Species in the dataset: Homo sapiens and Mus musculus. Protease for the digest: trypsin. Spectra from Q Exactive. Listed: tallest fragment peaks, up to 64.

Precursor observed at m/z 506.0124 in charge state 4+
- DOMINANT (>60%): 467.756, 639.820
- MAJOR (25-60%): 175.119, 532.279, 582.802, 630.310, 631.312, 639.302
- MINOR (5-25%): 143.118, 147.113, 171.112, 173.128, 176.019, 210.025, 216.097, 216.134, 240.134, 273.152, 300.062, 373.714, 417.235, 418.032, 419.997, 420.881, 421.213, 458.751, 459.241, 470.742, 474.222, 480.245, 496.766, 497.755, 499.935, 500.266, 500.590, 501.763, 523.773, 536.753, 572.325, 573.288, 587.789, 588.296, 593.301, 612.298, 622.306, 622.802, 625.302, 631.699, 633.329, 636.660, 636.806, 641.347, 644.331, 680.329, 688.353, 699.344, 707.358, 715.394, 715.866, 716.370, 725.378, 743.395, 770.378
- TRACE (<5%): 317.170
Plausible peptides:
1) SKEEVGINTETSSAERKR (very high)
Monoisotopic mass: 2020.0185 Da
Precursor mass error: +1.0 ppm
Backbone bonds with an ion: 11 of 17
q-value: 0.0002
Source protein: Bifunctional 3'-5' exonuclease/ATP-dependent helicase WRN (WRN, Q14191)
Species: Homo sapiens
Measured neutral mass: 2020.020 Da
Peak assignments: 143.118 int(GI-28); 171.112 int(GI); 175.119 y1; 216.097 int(NT); 216.134 b2; 373.714 y6^2; 417.235 y7^2; 458.751 y8-18^2; 459.241 y8-17^2; 467.756 y8^2; 470.742 b9-18^2; 474.222 b4; 532.279 y9^2; 573.288 b5; 582.802 y10^2; 612.298 b6-18; 630.310 b6; 631.312 y11-17^2; 639.820 y11^2; 715.394 a7; 715.866 y13-18^2; 716.370 y13-18^2 M+1; 725.378 b7-18; 743.395 b7